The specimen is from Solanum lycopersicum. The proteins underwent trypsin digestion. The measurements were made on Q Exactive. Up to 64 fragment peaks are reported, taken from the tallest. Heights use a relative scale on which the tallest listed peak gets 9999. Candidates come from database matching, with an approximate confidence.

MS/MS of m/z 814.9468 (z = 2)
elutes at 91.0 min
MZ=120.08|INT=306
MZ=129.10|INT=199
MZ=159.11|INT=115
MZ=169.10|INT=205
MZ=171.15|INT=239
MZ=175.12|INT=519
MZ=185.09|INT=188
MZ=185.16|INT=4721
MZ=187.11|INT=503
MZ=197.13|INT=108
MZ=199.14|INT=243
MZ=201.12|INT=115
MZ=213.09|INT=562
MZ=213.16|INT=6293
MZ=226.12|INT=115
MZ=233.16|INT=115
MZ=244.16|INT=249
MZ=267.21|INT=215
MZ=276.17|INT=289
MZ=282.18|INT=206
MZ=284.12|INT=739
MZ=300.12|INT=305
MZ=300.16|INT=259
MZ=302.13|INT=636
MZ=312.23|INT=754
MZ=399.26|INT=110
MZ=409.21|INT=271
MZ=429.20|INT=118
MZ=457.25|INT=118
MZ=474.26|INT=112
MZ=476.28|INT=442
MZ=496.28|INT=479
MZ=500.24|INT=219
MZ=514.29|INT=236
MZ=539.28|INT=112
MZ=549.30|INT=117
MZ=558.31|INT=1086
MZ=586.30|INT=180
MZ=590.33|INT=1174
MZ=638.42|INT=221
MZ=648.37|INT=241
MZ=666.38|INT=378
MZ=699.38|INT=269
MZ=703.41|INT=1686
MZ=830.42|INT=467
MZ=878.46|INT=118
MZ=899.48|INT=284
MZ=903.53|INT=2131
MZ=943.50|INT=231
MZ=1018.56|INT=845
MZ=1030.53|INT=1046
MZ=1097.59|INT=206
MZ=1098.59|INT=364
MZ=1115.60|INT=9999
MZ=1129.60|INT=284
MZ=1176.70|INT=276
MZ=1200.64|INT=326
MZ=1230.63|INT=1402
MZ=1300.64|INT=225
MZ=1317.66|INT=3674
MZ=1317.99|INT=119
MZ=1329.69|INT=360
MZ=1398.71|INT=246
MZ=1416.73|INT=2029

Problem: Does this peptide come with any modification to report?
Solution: No.

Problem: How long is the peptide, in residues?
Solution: It contains 15 residues.

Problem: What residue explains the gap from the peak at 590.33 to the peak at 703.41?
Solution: The two peaks differ by 113.08; this matches leucine or isoleucine (L/I), residue mass 113.08.

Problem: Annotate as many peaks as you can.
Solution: internal VS-CO 159.11, internal VS-H2O 169.10, internal VV-CO 171.15, y1 175.12, internal DP-CO 185.09, a2 185.16, internal VS 187.11, internal VV 199.14, internal SI 201.12, internal DP 213.09, b2 213.16, y2 276.17, internal VSD-H2O 284.12, internal SDP 300.12, internal VSD 302.13, b3 312.23, b4 399.26, y4 476.28, b5-H2O 496.28, b5 514.29, y10-H2O++ 549.30, y10++ 558.31, y5 590.33, y6 703.41, y8 903.53, y9 1018.56, y10-H2O 1097.59, y10-NH3 1098.59, y10 1115.60, y11 1230.63, y12-NH3 1300.64, y12 1317.66, y13-H2O 1398.71, y13 1416.73

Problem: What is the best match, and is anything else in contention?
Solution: LVVSDPDSILNSLTR
Match probability: 99%
Lower-ranked matches: none found